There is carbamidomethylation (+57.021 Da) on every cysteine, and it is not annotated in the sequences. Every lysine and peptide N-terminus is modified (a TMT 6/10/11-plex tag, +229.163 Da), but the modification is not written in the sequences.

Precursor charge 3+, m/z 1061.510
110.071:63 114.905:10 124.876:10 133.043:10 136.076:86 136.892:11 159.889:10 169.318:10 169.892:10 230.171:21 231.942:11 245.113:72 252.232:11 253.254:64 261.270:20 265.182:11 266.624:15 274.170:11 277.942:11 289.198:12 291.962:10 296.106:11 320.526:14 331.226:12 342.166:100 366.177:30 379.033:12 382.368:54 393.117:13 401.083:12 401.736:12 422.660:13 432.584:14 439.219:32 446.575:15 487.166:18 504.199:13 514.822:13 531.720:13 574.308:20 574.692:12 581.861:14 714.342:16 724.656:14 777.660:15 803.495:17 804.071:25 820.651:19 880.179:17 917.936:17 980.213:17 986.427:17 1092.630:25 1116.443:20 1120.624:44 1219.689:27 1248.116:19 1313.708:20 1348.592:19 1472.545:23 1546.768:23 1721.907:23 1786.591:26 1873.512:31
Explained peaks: y2 +PE = 245.113 | y3 +P = 342.166 | y4 +P = 439.219 | b3 +KTD = 803.495 | b6 +STE = 1120.624 | b7 +V = 1219.689 | a6 = 1092.630 | internal HID = 366.177 | internal YYC = 487.166 | imm(H) = 110.071 | imm(C(cam)) = 133.043 | imm(Y) = 136.076 | whole tag = 230.171
Match: KTDSTEVYYCYYYPSHIDPPPE
Certainty: 0.90
Alternatives: none
Mods: only the fixed ones
Matched intensity: 39%
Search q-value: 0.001
Residues whose order the peaks leave open: K1-D3, S4-E6, Y8-D18, P21-E22

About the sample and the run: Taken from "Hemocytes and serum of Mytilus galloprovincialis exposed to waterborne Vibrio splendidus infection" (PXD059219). The specimen is from Mytilus galloprovincialis. The sample: run type: fraction series; material: hemocytes; tmt mix: 5 control and 5 Vibrio splendidus infected pools; fraction: high pH fraction 4. Digest: trypsin. Source instrument: LTQ Orbitrap Elite.